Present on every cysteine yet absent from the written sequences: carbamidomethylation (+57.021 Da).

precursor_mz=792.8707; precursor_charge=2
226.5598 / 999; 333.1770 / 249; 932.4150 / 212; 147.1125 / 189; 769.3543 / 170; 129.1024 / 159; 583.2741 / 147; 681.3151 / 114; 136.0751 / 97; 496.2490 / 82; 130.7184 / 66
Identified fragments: 147.1125 -> y1 +K, 333.1770 -> y3 +GE, 583.2741 -> y5 +SY, 769.3543 -> y6 +W, 932.4150 -> y7 +Y, 129.1024 -> y1-H2O, 136.0751 -> Y immonium
Assignment: (pyro)-QIANDKYWSYGEK (prob. 99%)
Precursor mass error: +0.8 ppm
From protein: ABC-type transport system, substrate-binding protein (SAMN02745226_01746, A0A1M7T9A5)
Location: 214-226
Protein's organism: Fervidobacterium gondwanense
Neutral mass: 1583.727 Da

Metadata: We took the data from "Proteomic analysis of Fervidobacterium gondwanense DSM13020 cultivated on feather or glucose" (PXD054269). The analysed material came from Fervidobacterium gondwanense DSM 13020. Sample details: strain: DSM 13020; genome: CP126501. Peptides were produced with trypsin as the protease. Instrument for these spectra: Orbitrap Exploris 480.